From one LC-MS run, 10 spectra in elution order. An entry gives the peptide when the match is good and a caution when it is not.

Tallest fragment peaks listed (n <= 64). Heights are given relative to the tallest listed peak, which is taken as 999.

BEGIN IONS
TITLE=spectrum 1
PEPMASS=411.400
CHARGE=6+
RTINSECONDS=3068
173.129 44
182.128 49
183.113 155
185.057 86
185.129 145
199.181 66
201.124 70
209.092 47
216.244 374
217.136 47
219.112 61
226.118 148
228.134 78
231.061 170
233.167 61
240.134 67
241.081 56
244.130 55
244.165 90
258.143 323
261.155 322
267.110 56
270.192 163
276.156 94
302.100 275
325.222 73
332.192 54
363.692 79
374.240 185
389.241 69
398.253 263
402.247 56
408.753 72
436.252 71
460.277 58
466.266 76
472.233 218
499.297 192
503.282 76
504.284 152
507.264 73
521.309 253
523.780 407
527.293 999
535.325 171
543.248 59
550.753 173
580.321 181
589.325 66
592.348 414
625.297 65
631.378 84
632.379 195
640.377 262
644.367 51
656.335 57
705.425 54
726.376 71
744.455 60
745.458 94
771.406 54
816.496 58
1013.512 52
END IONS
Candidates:
* QVKPVKPSDDKLLSSIHEAIEK as its M+2 isotope, probability 90%
Mods: none
Molecular formula: C109H185N29O35
Marked peaks: 228.134 b2, 258.143 y2-18, 276.156 y2, 363.692 y6(2+), 389.241 y3, 436.252 b4-17, 460.277 y4, 507.264 y9(2+), 535.325 b5-17, 589.325 y5, 726.376 y6, 1013.512 y9

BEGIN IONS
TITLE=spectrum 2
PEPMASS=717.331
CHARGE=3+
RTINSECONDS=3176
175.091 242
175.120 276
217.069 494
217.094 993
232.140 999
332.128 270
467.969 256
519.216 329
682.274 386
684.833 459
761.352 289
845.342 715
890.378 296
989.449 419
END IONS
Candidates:
* EAILKNEDGTYAYYGN[Deamidated]DGR, probability 85%
Mods: deamidation on N16
Molecular formula: C93H136N24O35
Marked peaks: 175.120 y1, 232.140 y2, 519.216 y5, 682.274 y6, 845.342 y7

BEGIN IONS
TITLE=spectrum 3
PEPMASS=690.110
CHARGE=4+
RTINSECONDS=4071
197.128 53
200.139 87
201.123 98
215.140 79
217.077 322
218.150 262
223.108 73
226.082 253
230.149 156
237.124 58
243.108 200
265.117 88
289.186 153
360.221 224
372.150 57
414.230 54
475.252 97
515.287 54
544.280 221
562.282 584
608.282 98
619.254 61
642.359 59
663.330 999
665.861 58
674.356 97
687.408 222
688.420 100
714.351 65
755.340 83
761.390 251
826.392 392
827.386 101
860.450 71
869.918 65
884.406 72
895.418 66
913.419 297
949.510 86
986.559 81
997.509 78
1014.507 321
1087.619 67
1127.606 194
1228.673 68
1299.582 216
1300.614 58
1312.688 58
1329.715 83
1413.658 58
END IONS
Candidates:
* NQEYRPLLLTTKDGLTSYTSDAAAK as its M+1 isotope, probability 99%
Mods: none
Molecular formula: C120H194N32O42
Marked peaks: 197.128 int LT-18, 200.139 y2-18, 201.123 y2-17, 215.140 int LT, 218.150 y2, 226.082 b2-17, 230.149 int TK, 237.124 int YT-28, 243.108 b2, 265.117 int YT, 289.186 y3, 360.221 y4, 372.150 b3, 475.252 y5, 544.280 y6-18, 562.282 y6, 663.330 y7, 714.351 y14(2+), 761.390 b20(3+), 826.392 y8, 895.418 y9-18, 913.419 y9, 997.509 b8-17, 1127.606 b9, 1228.673 b10, 1312.688 b11-17, 1329.715 b11

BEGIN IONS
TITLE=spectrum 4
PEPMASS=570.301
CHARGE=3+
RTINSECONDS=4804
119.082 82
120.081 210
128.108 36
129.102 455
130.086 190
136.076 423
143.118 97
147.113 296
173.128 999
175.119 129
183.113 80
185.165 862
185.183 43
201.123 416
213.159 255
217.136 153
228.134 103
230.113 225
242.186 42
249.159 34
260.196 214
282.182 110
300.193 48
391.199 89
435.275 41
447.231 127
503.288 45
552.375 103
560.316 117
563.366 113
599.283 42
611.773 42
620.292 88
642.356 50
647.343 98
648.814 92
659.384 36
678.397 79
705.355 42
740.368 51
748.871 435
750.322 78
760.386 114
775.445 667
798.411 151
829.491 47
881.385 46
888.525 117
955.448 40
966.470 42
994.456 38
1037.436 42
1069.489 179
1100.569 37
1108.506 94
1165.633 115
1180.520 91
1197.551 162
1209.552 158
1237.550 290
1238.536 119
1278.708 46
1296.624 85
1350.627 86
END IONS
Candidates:
* IVSLVQNGEMINELK, carrying a sodium ion in place of a proton (+21.982 Da) at an undetermined site, probability 90%
Marked peaks: 129.102 y1-18, 130.086 y1-17, 147.113 y1, 185.165 a2, 213.159 b2, 242.186 y2-18, 260.196 y2, 282.182 b3-18, 300.193 b3, 503.288 y4, 599.283 y10(2+), 648.814 y11(2+), 705.355 y12(2+), 748.871 y13(2+), 798.411 y14(2+), 955.448 y8, 1069.489 y9, 1180.520 y10-17, 1197.551 y10, 1296.624 y11

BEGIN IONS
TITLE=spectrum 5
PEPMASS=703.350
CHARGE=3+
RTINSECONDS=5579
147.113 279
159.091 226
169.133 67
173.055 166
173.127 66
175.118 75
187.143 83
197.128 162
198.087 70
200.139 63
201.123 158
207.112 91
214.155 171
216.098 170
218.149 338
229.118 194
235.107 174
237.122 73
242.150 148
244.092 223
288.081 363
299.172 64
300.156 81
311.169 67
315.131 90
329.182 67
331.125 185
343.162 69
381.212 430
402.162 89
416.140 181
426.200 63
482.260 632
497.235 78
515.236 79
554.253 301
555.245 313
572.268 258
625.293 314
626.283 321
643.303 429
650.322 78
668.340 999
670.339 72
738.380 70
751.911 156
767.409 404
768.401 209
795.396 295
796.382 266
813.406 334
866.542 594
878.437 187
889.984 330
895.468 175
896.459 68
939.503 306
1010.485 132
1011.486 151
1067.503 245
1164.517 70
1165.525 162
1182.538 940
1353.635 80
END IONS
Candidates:
* QLSQDALGIN[Deamidated]GDQVWTYAK, probability 90%
Mods: deamidation on N10
Molecular formula: C93H142N24O32
Marked peaks: 147.113 y1, 159.091 immonium W, 173.055 int N[Deamidated]G, 198.087 int SQ-18, 200.139 y2-18, 201.123 y2-17, 207.112 int YA-28, 214.155 a2, 216.098 int SQ, 218.149 y2, 229.118 int IN[Deamidated], 235.107 int YA, 242.150 b2, 244.092 int QD, 288.081 int N[Deamidated]GD, 300.156 int DAL, 311.169 b3-18, 315.131 int QDA, 329.182 b3, 331.125 int SQD, 343.162 int DQV, 381.212 y3, 402.162 int SQDA, 416.140 int N[Deamidated]GDQ, 482.260 y4, 497.235 y8-17(2+), 554.253 b5-18, 555.245 b5-17, 572.268 b5, 625.293 b6-18, 626.283 b6-17, 643.303 b6, 650.322 y5-18, 668.340 y5, 738.380 b7-18, 767.409 y6, 795.396 b8-18, 796.382 b8-17, 813.406 b8, 878.437 y7-17, 895.468 y7, 1010.485 y8, 1011.486 y8+i, 1067.503 y9, 1164.517 y10-18, 1165.525 y10-17, 1182.538 y10

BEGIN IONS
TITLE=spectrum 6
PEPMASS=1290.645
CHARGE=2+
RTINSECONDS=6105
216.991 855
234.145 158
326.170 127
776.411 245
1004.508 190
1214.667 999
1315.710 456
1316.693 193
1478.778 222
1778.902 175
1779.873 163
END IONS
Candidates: no confident match

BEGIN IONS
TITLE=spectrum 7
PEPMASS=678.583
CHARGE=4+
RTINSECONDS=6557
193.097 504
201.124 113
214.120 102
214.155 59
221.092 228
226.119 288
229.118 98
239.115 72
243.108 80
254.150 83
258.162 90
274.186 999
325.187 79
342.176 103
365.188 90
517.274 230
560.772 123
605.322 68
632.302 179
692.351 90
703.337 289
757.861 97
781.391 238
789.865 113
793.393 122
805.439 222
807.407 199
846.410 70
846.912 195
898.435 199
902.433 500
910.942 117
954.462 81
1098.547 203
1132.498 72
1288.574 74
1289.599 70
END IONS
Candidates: unidentified

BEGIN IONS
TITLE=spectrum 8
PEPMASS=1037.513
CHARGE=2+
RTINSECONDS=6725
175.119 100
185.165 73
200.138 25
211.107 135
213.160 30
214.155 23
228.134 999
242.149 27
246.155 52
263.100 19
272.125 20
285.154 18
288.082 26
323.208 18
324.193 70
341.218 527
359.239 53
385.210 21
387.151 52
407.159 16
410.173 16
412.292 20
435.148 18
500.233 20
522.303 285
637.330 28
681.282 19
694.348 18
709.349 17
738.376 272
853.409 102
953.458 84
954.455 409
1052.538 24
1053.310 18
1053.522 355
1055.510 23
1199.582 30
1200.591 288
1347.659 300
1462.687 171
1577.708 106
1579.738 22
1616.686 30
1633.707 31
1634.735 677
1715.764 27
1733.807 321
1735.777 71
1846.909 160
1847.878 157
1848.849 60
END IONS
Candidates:
* VQLVGDDFFVTN[Deamidated]TDYLAR, probability 99%
Mods: deamidation on N12
Molecular formula: C94H140N22O31
Marked peaks: 175.119 y1, 185.165 int LV-28, 200.138 a2, 211.107 b2-17, 213.160 int LV, 214.155 int QL-28, 228.134 b2, 242.149 int QL, 246.155 y2, 272.125 int VGD, 288.082 int GDD, 323.208 b3-18, 324.193 b3-17, 341.218 b3, 359.239 y3, 385.210 int LVGD, 387.151 int VGDD, 410.173 int DFF, 435.148 int GDDF, 522.303 y4, 637.330 y5, 709.349 b7-18, 738.376 y6, 853.409 y7, 954.455 y8, 1053.522 y9, 1200.591 y10, 1347.659 y11, 1462.687 y12, 1577.708 y13, 1634.735 y14, 1715.764 b15, 1733.807 y15

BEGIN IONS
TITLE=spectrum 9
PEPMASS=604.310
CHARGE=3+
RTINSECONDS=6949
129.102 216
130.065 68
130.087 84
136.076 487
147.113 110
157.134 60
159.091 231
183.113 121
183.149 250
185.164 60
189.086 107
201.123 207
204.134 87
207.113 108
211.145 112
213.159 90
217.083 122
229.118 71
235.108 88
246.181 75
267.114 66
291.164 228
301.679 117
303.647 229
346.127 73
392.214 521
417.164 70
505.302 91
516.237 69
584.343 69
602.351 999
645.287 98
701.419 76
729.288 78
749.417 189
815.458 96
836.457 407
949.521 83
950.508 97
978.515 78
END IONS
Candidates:
* TDEAWGSLLSFPITSGK as its M+2 isotope, probability 99%
Mods: none
Molecular formula: C82H125N19O27
Marked peaks: 129.102 y1-18, 130.087 y1-17, 147.113 y1, 159.091 immonium W, 183.113 int SL-18, 183.149 int PI-28, 189.086 a2, 201.123 int SL, 204.134 y2, 207.113 int SF-28, 211.145 int PI, 217.083 b2, 235.108 int SF, 291.164 y3, 301.679 y6(2+), 346.127 b3, 392.214 y4, 417.164 b4, 505.302 y5, 584.343 y6-18, 602.351 y6, 729.288 b7-18, 749.417 y7, 836.457 y8, 949.521 y9

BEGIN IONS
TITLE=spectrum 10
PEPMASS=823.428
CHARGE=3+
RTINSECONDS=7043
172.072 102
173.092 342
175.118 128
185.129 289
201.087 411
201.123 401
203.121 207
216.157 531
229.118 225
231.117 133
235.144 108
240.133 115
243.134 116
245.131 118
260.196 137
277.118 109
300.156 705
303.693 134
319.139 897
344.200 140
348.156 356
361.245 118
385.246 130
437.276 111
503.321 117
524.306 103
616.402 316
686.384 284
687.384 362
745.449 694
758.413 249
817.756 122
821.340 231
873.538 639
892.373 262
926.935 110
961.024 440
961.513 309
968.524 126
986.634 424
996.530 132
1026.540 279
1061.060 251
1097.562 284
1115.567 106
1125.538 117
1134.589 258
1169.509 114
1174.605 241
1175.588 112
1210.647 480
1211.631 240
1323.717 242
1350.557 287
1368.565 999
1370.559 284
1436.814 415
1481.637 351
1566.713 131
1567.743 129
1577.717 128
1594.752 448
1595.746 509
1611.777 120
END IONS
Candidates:
* EAFEAYRQ[Deamidated]EEDILKEIAATLK, probability 60%
* EAFEAYRQEEDILKEIAATLK as its M+1 isotope, probability 30%
The extra dalton could be deamidation or an isotope peak.
Marked peaks for the first candidate: 173.092 a2, 201.087 b2, 260.196 y2, 348.156 b3, 361.245 y3, 437.276 y8(2+), 503.321 y5, 616.402 y6, 745.449 y7, 817.756 p-17(3+), 873.538 y8, 926.935 b15(2+), 961.024 y16(2+), 986.634 y9, 996.530 y17(2+), 1061.060 y18(2+), 1134.589 y19(2+), 1577.717 b13-18, 1595.746 b13

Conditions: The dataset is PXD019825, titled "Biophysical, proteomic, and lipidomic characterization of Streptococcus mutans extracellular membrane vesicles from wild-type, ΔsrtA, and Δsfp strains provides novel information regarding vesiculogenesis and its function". In terms of species, the sample is from Streptococcus mutans serotype C. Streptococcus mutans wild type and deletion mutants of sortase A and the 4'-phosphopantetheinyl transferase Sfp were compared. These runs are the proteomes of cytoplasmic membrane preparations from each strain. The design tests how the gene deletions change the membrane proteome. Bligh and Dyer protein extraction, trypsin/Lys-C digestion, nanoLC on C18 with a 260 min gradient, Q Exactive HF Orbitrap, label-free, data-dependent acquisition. Experimental condition: material: cytoplasmic membrane; medium: Terleckyj defined medium; genotype: srtA deletion. Proteolysis was carried out with trypsin. MS/MS acquired on Q Exactive HF.